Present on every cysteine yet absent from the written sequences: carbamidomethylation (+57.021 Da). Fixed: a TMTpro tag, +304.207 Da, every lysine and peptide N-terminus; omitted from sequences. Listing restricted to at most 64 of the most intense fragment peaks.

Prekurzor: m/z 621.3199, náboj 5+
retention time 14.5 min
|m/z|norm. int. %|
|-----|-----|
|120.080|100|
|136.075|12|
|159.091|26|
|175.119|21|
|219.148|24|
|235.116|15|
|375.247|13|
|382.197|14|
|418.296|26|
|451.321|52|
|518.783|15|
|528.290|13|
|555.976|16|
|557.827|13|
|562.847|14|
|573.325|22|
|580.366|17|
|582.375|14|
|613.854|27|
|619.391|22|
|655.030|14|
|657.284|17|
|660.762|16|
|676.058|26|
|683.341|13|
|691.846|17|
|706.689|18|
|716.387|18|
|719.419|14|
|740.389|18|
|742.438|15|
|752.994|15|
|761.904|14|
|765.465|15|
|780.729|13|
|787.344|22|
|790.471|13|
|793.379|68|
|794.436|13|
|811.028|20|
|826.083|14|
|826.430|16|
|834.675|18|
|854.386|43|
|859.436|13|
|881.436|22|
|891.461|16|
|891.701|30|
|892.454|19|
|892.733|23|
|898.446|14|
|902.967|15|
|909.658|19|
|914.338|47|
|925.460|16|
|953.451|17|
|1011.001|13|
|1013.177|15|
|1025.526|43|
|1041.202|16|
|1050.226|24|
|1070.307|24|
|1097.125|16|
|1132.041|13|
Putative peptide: DFDDGVLGLAWVGAPSGSSGGICEK (fairly high, 90%)
PTMs: only the fixed ones | Monoisotopic mass: 3101.5625 Da | Error: +0.2 ppm | Backbone bonds with an ion: 7 of 24 | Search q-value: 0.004 | Taxon: Homo sapiens | Order not fixed by the main ion series: D1-G5, L7-A10, W11-A14, P15-I22
Peak identities:
451.321  y1 +K
580.366  y2 +E
740.389  y3 +C
691.846  y11 2+
898.446  y15 2+
854.386  b5
953.451  b6 +V
518.783  y7-H2O 2+
683.341  y11-NH3 2+
925.460  y16-NH3 2+
120.080  immonium F
159.091  immonium W

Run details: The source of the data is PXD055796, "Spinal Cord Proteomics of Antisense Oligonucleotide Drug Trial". Sample from Homo sapiens. Proteolytic enzyme: trypsin. Peptides were fragmented with HCD and the spectra were recorded on Orbitrap Astral.